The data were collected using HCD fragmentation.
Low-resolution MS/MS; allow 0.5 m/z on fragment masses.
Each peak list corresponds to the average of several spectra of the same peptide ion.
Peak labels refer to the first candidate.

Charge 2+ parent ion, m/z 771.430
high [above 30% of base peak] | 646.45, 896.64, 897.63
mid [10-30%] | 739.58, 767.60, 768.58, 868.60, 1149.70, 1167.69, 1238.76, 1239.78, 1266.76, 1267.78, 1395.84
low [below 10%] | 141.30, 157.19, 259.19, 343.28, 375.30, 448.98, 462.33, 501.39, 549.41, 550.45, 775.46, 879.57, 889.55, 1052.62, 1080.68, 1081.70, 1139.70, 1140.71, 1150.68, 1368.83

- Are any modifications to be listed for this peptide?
  No modifications to list.

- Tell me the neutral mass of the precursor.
  The m/z less the proton mass (1.00728), all multiplied by 2, is 1540.845 Da.

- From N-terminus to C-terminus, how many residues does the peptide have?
  It contains 14 residues.

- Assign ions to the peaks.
  y3 375.30
y4 462.33
y5 549.41
y6 646.45
y7 775.46
b7 767.60
b8 896.64
b8(2+) 448.98
b11 1167.69
b12 1266.76
b13 1395.84
y2-NH3 259.19
y13-NH3 1368.83
b8-NH3 879.57
b11-H2O 1149.70
a7 739.58
a8 868.60
a10 1052.62
a11 1139.70
a12 1238.76
y5+i 550.45
b7+i 768.58
b8+i 897.63
b12+i 1267.78

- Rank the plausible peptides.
  #1 RVTSPLLEPSSVEK (confidence 0.99)

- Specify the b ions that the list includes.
  b7, b8, b11, b12 and b13.

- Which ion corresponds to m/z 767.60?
  You are looking at b7 at m/z 767.60, which corresponds to the first 7 residues (RVTSPLL), charge 1+.